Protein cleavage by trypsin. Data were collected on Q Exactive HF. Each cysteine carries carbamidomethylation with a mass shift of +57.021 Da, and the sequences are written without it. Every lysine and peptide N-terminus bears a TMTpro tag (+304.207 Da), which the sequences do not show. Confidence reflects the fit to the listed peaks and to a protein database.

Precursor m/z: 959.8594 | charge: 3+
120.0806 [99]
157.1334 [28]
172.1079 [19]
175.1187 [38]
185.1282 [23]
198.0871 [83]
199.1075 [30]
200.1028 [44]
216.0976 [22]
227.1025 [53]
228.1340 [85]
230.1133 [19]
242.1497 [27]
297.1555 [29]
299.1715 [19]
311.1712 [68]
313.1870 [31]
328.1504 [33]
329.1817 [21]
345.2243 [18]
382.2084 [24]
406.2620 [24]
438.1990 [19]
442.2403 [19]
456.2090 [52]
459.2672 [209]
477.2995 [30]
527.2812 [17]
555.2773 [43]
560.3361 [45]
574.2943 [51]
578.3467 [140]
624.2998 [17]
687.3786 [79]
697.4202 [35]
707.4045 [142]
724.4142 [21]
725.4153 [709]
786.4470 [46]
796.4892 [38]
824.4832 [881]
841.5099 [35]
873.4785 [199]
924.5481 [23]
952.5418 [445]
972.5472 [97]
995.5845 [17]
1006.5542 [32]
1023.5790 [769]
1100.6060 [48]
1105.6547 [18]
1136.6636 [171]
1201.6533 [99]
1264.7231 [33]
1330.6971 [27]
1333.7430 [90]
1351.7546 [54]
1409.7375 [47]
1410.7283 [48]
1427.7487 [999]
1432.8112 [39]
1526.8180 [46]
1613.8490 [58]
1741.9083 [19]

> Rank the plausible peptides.
TATFVQALQSVPETQVSVLDNGLR
Match probability: 0.99

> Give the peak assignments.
{"175.1187": "y1", "345.2243": "y3", "459.2672": "y4", "574.2943": "y5", "687.3786": "y6", "786.4470": "y7", "873.4785": "y8", "972.5472": "y9", "1100.6060": "y10", "1201.6533": "y11", "1330.6971": "y12", "1427.7487": "y13", "1526.8180": "y14", "1613.8490": "y15", "1741.9083": "y16", "406.2620": "b1", "477.2995": "b2", "578.3467": "b3", "725.4153": "b4", "824.4832": "b5", "952.5418": "b6", "1023.5790": "b7", "1136.6636": "b8", "1264.7231": "b9", "1351.7546": "b10", "442.2403": "y4-17", "1409.7375": "y13-18", "1410.7283": "y13-17", "560.3361": "b3-18", "707.4045": "b4-18", "1006.5542": "b7-17", "1333.7430": "b10-18", "1432.8112": "b11-18", "697.4202": "a4", "796.4892": "a5", "924.5481": "a6", "995.5845": "a7", "157.1334": "AL-28 internal", "172.1079": "QA-28 internal", "185.1282": "AL internal", "198.0871": "QS-18 internal", "199.1075": "PE-28 internal", "200.1028": "QA internal", "216.0976": "QS internal", "227.1025": "PE internal", "228.1340": "VQ internal", "230.1133": "TQ internal", "242.1497": "LQ internal", "299.1715": "VQA internal", "311.1712": "LQS-18 internal", "313.1870": "QAL internal", "328.1504": "PET internal", "329.1817": "LQS internal", "456.2090": "PETQ internal", "555.2773": "PETQV internal", "120.0806": "immonium F"}

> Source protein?
Cytochrome b-c1 complex subunit 1, mitochondrial (Uqcrc1, Q68FY0), residues 35 to 58.

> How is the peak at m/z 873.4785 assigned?
The annotation at m/z 873.4785 is y8, which stands for the last 8 residues (SVLDNGLR), charge 1+.

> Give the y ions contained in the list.
y1, y3, y4, y5, y6, y7, y8, y9, y10, y11, y12, y13, y14, y15 and y16.

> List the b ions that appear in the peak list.
b1, b2, b3, b4, b5, b6, b7, b8, b9 and b10.